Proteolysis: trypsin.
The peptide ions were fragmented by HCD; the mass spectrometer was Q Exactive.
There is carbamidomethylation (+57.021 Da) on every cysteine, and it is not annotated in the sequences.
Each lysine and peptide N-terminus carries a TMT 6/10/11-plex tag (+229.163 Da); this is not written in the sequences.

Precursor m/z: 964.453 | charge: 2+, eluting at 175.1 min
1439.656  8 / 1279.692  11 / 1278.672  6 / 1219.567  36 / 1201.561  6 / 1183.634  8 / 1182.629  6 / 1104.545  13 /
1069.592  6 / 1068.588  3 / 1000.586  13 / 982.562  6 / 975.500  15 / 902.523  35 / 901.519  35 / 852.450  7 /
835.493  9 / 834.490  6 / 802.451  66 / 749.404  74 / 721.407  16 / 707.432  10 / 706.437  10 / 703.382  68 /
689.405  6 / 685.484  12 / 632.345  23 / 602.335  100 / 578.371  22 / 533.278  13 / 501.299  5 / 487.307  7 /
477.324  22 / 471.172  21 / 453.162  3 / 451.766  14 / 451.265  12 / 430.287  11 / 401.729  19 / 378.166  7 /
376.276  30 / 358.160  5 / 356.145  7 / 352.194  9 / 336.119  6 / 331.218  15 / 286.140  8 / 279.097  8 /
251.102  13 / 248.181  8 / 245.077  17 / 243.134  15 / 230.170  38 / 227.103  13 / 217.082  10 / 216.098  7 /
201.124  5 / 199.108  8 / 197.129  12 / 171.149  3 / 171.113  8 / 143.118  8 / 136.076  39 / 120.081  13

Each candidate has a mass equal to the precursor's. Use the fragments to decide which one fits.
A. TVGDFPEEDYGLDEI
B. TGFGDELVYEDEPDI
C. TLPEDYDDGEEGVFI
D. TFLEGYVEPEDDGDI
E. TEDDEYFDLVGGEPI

The answer is A. Matching the b and y ions to the spectrum gives 9 for A, 1 for B, 1 for C, 1 for D and 1 for E.

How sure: firm, 99%
Peak labels: b1 at 331.22, b2 at 430.29, b3 at 487.31, b4 at 602.34, b5 at 749.40, b7 at 975.50, b8 at 1104.55, b9 at 1219.57, b11 at 1439.66, y2-H2O at 243.13, y3-H2O at 358.16, b9-H2O at 1201.56, a5 at 721.41, int. GLD at 286.14, int. DYG at 336.12, int. PEE at 356.15, int. PEED at 471.17, immonium F at 120.08, immonium Y at 136.08, tag ion at 230.17